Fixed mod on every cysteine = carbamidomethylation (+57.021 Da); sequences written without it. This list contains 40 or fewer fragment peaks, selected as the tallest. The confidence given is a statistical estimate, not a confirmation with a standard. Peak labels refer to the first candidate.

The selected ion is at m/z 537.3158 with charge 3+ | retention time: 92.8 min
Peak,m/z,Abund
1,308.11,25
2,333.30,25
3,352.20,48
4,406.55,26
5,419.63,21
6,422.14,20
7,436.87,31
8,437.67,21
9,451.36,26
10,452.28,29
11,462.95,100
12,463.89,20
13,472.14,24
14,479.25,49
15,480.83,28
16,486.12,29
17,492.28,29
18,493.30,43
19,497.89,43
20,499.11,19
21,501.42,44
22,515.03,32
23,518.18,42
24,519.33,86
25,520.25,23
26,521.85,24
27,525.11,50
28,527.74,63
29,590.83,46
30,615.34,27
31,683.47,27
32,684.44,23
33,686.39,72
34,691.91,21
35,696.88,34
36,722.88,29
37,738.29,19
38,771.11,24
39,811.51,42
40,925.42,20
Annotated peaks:
b8^2+ 406.55
b9^2+ 462.95
b5-18 493.30
y5 501.42
b12^2+ 590.83
y6 615.34
b7 683.47
y7 686.39
b14^2+ 696.88
b8 811.51
Candidate: KGPEVTAQLANAVLAK
Posterior probability: 0.90
Lower-ranked matches: nothing close
Modified residues: none | Molecular formula: C71H124N20O22 | Calculated monoisotopic mass: 1608.9199 Da | Mass error: +3.5 ppm | Cleavages seen: 7 of 15 | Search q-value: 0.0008 | Protein: Syntaxin-binding protein 2 (STXBP2, Q28288) | Location: 193-208 | Protein's organism: Canis lupus | Neutral mass: 1608.926 Da | Residues the ladder does not order: K1-A7, V13-L14, A15-K16

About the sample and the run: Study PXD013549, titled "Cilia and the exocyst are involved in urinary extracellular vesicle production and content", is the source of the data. Material from Canis lupus familiaris was analysed. Recorded for this sample: strain: MDCK; material: extracellular vesicles from conditioned medium; medium: MEM with 5% exosome-depleted FBS; extract: ultracentrifugation pellet, tryptic digest. The protease here was trypsin. Instrument: LTQ Orbitrap Elite. Low-resolution MS/MS; allow 0.5 m/z on fragment masses.